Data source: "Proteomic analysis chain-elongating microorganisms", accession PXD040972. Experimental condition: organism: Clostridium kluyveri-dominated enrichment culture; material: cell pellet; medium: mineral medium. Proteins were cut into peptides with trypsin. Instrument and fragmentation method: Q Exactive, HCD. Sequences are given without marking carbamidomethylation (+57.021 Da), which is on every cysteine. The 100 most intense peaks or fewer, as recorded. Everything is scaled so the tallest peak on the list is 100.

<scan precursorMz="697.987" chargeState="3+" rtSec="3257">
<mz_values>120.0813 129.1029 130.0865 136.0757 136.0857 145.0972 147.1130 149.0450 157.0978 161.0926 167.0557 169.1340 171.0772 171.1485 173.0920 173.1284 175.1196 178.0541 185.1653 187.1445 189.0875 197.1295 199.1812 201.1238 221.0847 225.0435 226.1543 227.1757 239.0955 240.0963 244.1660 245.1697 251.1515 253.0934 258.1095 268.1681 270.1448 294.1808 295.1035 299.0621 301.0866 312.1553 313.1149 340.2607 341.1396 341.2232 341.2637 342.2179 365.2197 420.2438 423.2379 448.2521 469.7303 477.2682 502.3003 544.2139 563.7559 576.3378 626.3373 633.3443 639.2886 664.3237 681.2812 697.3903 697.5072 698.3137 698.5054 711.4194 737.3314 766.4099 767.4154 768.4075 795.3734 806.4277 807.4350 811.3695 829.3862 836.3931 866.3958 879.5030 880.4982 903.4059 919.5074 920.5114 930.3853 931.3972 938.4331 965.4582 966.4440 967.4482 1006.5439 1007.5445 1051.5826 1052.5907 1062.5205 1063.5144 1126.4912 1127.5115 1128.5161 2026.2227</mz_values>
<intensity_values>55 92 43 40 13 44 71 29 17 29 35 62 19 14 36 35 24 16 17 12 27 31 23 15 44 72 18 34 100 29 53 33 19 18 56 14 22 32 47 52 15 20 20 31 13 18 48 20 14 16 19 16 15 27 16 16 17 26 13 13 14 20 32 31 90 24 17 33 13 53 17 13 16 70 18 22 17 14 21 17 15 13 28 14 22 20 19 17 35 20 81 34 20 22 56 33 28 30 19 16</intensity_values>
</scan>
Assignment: ATLHDGSFHPVDSSEM[Oxidation]AFK
Assignment confidence: 0.99
Mods: oxidation on M16; Calculated mass: 2090.9368 Da; Matched intensity: 22%; Cleavages seen: 9 of 18; Measured neutral mass: 2090.939 Da
Fragment ions: 120.0813 = imm(F); 129.1029 = y1-H2O+; 130.0865 = y1-NH3+; 145.0972 = a2+; 147.1130 = y1+; 173.0920 = b2+; 268.1681 = b3-H2O+; 294.1808 = y2+; 365.2197 = y3+; 423.2379 = b4+; 448.2521 = y4-CH4SO+; 563.7559 = y10++; 639.2886 = b12++; 811.3695 = b8-H2O+; 829.3862 = b8+; 930.3853 = y8+; 965.4582 = y9-CH4SO+; 966.4440 = b9+; 967.4482 = b9+ M+1; 1126.4912 = y10+